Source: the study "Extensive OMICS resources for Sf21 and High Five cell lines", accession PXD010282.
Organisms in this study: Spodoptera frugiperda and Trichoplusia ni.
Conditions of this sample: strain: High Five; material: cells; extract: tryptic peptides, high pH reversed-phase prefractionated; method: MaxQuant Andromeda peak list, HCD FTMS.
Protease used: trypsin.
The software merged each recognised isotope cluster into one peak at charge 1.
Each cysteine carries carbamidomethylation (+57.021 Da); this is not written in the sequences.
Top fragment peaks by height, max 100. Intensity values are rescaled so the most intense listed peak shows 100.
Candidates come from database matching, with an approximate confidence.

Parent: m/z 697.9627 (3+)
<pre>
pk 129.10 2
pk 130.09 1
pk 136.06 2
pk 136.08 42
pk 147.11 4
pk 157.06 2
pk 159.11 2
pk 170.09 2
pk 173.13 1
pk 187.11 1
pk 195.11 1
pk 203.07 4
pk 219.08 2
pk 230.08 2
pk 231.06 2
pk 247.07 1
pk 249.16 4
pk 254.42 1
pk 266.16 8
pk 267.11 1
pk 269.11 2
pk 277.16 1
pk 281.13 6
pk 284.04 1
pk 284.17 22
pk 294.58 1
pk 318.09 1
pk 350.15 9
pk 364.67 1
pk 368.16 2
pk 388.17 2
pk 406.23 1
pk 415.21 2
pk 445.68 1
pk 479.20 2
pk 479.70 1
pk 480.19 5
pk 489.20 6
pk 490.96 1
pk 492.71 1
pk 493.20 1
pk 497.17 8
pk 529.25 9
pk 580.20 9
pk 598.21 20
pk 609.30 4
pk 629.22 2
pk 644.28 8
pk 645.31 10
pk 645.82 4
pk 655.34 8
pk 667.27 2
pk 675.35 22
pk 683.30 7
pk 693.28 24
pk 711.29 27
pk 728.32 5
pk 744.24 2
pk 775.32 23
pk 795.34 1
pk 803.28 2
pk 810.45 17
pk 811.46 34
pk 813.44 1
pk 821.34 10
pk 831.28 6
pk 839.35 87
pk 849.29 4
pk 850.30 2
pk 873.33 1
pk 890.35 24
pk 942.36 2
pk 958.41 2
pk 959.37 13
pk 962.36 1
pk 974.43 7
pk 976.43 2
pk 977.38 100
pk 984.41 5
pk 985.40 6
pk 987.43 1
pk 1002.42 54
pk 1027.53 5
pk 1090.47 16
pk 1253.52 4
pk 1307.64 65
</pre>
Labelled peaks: 129.10 [y(1)-H2O] | 130.09 [y(1)-NH3] | 136.08 [immonium Y] | 147.11 [y(1)] | 203.07 [a(2)] | 219.08 [int. DM-CO] | 230.08 [int. DN] | 231.06 [b(2)] | 247.07 [int. DM] | 249.16 [int. YL-CO] | 266.16 [y(2)-H2O] | 267.11 [int. EH] | 269.11 [int. MH] | 277.16 [int. YL] | 284.17 [y(2)] | 350.15 [int. EHT-H2O] | 368.16 [int. EHT] | 388.17 [y(6)++] | 415.21 [y(3)] | 445.68 [y(7)++] | 480.19 [y(8)-H2O++] | 489.20 [y(8)++] | 492.71 [b(8)-H2O++] | 493.20 [b(8)-NH3++] | 497.17 [b(4)] | 529.25 [y(4)] | 580.20 [b(5)-H2O] | 598.21 [b(5)] | 644.28 [y(5)] | 683.30 [a(6)] | 693.28 [b(6)-H2O] | 711.29 [b(6)] | 775.32 [y(6)] | 821.34 [b(7)-H2O] | 839.35 [b(7)] | 873.33 [y(7)-NH3] | 890.35 [y(7)] | 959.37 [y(8)-H2O] | 977.38 [y(8)] | 984.41 [b(8)-H2O] | 985.40 [b(8)-NH3] | 1002.42 [b(8)] | 1090.47 [y(9)] | 1253.52 [y(10)]
Top candidate: DDEHTIQYLSDMDNMHK - 0.99
PTMs: none; Monoisotopic mass: 2090.8674 Da; Bonds covered: 14 of 16; Residues whose order the peaks leave open: E3-H4